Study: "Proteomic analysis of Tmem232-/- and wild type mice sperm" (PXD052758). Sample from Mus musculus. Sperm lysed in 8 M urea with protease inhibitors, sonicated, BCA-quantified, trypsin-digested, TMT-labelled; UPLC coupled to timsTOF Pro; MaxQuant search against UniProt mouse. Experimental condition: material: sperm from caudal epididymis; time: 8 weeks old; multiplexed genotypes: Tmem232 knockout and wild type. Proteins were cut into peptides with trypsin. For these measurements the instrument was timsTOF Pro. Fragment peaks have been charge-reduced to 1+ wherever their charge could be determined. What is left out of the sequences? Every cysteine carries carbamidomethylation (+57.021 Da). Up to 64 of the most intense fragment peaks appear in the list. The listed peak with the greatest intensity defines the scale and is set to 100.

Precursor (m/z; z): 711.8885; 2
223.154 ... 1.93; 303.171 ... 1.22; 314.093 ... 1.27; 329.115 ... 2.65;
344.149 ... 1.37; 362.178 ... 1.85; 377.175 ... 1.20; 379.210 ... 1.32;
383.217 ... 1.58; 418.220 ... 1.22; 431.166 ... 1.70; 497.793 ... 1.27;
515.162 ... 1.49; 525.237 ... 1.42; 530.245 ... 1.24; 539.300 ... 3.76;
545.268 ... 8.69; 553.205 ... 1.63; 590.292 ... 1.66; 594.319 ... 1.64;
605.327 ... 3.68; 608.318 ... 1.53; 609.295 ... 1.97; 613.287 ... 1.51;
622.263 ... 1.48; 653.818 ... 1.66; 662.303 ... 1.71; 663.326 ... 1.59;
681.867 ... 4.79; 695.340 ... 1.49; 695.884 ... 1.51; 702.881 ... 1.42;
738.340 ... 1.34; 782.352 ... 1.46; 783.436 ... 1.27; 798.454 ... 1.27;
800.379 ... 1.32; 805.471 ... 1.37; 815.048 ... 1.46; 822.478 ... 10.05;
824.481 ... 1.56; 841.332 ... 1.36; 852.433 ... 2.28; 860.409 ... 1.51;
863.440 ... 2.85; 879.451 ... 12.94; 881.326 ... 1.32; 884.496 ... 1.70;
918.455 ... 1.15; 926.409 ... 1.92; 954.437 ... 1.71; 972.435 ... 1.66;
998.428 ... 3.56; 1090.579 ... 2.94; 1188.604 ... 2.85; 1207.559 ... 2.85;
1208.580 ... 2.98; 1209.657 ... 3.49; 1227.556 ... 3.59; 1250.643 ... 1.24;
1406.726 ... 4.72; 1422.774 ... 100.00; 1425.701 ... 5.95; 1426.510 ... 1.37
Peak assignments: 783.436 is y7, 884.496 is y8 +T, 1209.657 is y11 +PLD, 605.327 is y11²⁺, 539.300 is b5, 383.217 is y7-H2O²⁺, 702.881 is precursor-H2O²⁺, 1422.774 is precursor
Leading candidate: GRPLDTSHIASIR, 85%
Modifications: none
Formula: C60H103N21O19
Theoretical neutral mass: 1421.7739 Da
Explained intensity: 46%
Backbone bonds with an ion: 3 of 12
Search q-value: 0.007